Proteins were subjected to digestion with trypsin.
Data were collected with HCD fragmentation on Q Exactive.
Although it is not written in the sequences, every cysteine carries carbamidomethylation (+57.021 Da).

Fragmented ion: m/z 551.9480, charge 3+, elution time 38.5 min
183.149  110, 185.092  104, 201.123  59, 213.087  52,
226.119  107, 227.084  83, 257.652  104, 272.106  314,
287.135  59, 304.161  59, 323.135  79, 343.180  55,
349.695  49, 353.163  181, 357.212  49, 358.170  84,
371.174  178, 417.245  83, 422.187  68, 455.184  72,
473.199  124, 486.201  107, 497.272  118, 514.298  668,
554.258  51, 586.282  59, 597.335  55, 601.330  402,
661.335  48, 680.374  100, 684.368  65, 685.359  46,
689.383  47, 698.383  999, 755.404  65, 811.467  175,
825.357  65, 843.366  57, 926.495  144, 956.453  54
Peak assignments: nothing assigned
Candidates: not identified